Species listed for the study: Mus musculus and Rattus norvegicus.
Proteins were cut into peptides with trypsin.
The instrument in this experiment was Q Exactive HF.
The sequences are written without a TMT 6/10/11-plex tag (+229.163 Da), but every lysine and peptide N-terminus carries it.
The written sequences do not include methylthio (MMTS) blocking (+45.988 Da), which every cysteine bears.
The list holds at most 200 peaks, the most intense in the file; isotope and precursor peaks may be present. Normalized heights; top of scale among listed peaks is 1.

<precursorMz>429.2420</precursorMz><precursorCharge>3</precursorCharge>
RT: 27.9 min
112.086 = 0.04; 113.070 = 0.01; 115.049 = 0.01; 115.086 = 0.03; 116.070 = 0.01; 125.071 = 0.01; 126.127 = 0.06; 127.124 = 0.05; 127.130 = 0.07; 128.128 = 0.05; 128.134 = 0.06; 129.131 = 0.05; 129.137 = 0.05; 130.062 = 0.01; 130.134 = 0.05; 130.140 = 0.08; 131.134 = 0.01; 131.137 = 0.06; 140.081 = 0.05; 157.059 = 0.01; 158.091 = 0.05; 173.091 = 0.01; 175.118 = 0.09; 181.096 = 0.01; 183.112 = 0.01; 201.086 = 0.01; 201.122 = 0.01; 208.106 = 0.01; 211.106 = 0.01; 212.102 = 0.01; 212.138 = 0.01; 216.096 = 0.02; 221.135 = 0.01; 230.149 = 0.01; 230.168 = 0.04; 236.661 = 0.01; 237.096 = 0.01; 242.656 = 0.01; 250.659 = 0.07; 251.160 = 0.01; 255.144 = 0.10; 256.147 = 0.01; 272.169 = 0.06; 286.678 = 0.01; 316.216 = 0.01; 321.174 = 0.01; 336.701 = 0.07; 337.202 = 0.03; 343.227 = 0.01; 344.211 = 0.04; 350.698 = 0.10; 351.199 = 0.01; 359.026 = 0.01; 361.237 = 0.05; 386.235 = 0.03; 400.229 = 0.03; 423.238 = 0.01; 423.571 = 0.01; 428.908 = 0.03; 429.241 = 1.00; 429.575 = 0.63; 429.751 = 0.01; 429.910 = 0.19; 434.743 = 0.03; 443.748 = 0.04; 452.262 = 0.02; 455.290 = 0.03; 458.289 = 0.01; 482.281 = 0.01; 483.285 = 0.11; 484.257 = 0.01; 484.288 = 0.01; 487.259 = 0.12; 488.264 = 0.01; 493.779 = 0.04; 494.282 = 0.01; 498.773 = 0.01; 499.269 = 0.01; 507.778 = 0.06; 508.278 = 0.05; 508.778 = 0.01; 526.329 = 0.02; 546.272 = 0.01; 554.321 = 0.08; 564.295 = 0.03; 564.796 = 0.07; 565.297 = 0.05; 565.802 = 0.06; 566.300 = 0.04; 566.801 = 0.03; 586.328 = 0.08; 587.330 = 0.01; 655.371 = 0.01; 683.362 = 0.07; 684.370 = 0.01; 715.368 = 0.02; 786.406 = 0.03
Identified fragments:
175.118  y(1) +R
272.169  y(2) +P
400.229  y(3) +Q
487.259  y(4) +S
586.328  y(5) +V
715.368  y(6) +E
786.406  y(7) +A
344.211  b(1) +N
250.659  b(2)^2+ +R
350.698  b(4)^2+ +AE
443.748  b(6)^2+ +VS
507.778  b(7)^2+ +Q
158.091  y(1)-NH3
255.144  y(2)-NH3
483.285  b(2)-NH3
554.321  b(3)-NH3
683.362  b(4)-NH3
434.743  b(6)-H2O^2+
498.773  b(7)-H2O^2+
499.269  b(7)-NH3^2+
316.216  a(1)
423.238  prec-H2O^3+
423.571  prec-NH3^3+
429.241  prec^3+
173.091  AE-CO internal
201.086  AE internal
216.096  SQ internal
112.086  Imm-R-NH3
230.168  cleaved tag
126.127  reporter
127.124  reporter
127.130  reporter
128.128  reporter
128.134  reporter
129.131  reporter
129.137  reporter
130.134  reporter
130.140  reporter
131.134  reporter
131.137  reporter
251.160  b(2)^2+ 13C
256.147  y(2)-NH3 13C
351.199  b(4)^2+ 13C
429.575  prec^3+ 13C
429.910  prec^3+ 13C2
484.288  b(2)-NH3 13C
488.264  y(4) 13C
508.278  b(7)^2+ 13C
508.778  b(7)^2+ 13C2
587.330  y(5) 13C
684.370  b(4)-NH3 13C
Assignment: NRAEVSQPR, 0.99
Modified residues: only the fixed ones
Theoretical neutral mass: 1284.7101 Da
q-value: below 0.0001
Neutral mass: 1284.704 Da